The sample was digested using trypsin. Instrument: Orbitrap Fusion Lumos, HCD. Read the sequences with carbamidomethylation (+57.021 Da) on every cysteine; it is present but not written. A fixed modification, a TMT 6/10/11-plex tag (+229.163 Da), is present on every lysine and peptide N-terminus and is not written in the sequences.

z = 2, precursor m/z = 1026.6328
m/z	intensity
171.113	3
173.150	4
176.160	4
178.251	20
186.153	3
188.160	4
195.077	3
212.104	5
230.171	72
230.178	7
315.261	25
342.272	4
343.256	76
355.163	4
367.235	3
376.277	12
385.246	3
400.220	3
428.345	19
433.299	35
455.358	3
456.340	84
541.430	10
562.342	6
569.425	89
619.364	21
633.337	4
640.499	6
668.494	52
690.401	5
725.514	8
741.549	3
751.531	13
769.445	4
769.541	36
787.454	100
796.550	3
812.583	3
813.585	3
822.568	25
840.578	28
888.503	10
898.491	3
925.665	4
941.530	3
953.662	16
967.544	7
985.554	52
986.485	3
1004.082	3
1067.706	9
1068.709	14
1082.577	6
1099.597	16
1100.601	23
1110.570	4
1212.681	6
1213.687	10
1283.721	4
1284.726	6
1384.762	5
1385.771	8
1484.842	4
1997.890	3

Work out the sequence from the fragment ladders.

The uncharged mass of the precursor at m/z 1026.6328 (2+) is 2051.251 Da.

The y-ion series, read from the C-terminus, with a start of 19.018 (water plus a proton):
y1 376.277: +357.259 = K(+229.16)
y2 433.299: +57.022 = G
y3 562.342: +129.043 = E
y4 619.364: +57.022 = G
y5 690.401: +71.037 = A
y6 787.454: +97.053 = P
y7 888.503: +101.049 = T
y8 985.554: +97.051 = P
y9 1099.597: +114.043 = N
y10 1212.681: +113.084 = L/I
y11 1283.721: +71.040 = A
y12 1384.762: +101.041 = T
MH+ exceeds the last y ion by 667.50, corresponding to unidentified residues

For the b series, read from the N-terminus and start from a proton (1.007):
b1 343.256: +342.249 = L/I with the terminal +229.16
b2 456.340: +113.084 = L/I
b3 569.425: +113.085 = L/I
b4 668.494: +99.069 = V
b5 769.541: +101.047 = T
b6 840.578: +71.037 = A
b7 953.662: +113.084 = L/I
b8 1067.706: +114.044 = N

The match is LILVTAINPTPAGEGK (calculated mass 2051.240 Da). These steps cannot tell L from I.

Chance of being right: 99%
Ions assigned:
m/z 787.454: y6
m/z 569.425: b3
m/z 456.340: b2
m/z 343.256: b1
m/z 230.171: whole tag
m/z 985.554: y8
m/z 668.494: b4
m/z 769.541: b5
m/z 433.299: y2
m/z 840.578: b6
m/z 822.568: b6-H2O
m/z 315.261: a1
m/z 619.364: y4
m/z 428.345: a2
m/z 953.662: b7
m/z 1099.597: y9
m/z 751.531: b5-H2O
m/z 376.277: y1
m/z 888.503: y7
m/z 541.430: a3
m/z 1067.706: b8
m/z 1385.771: y12 M+1
m/z 967.544: y8-H2O
m/z 562.342: y3
m/z 1082.577: y9-NH3
m/z 640.499: a4
m/z 1212.681: y10
m/z 1284.726: y11 M+1
m/z 690.401: y5
m/z 1384.762: y12
m/z 212.104: int. NP
m/z 1283.721: y11
m/z 769.445: y6-H2O
m/z 925.665: a7
m/z 355.163: int. PAGE
m/z 385.246: int. LVTA
m/z 741.549: a5
m/z 812.583: a6
m/z 400.220: int. TAIN